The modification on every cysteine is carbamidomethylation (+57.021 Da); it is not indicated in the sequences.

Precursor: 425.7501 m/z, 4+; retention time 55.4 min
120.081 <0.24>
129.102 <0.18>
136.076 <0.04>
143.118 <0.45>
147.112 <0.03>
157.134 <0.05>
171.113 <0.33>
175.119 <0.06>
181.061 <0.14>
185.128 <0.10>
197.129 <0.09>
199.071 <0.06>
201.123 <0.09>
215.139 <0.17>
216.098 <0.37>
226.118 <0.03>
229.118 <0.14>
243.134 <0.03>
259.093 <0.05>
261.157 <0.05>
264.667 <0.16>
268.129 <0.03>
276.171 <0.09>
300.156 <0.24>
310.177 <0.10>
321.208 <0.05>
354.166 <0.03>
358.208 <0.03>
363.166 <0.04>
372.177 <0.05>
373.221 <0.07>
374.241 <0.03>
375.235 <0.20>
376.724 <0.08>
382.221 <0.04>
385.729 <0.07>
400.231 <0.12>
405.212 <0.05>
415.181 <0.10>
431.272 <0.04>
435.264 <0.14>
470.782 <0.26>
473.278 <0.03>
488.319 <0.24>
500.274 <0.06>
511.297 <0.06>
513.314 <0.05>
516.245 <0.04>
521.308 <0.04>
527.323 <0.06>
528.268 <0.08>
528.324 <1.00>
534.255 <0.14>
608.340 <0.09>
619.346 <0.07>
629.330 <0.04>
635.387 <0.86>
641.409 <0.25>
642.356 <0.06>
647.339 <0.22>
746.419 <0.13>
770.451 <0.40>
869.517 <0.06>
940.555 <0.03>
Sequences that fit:
  FKEEIIAVEIPQRK: almost certain, 99%
Mods: none
Cleavages seen: 11 of 13
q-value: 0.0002
Order taken from the database: F1-K2, Q12-R13
Fragment matches: 147.112: y1; 431.272: y3; 528.324: y4; 264.667: y4^2; 641.409: y5; 321.208: y5^2; 770.451: y6; 385.729: y6^2; 869.517: y7; 435.264: y7^2; 940.555: y8; 470.782: y8^2; 527.323: y9^2; 276.171: b2; 405.212: b3; 534.255: b4; 647.339: b5; 129.102: y1-H2O; 511.297: y4-NH3; 376.724: y6-H2O^2; 516.245: b4-H2O; 629.330: b5-H2O; 619.346: a5; 143.118: AV-CO internal; 157.134: IA-CO internal; 171.113: AV internal; 185.128: IA internal; 201.123: VE-CO internal; 215.139: EI-CO internal; 226.118: PQ internal; 229.118: VE internal; 243.134: EI internal; 259.093: EE internal; 300.156: AVE internal; 354.166: EEI-H2O internal; 372.177: EEI internal; 382.221: PQR internal; 500.274: KEEI internal; 120.081: F immonium

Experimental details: Enzyme: trypsin. Mass spectrometer Orbitrap Exploris 480, fragmentation HCD.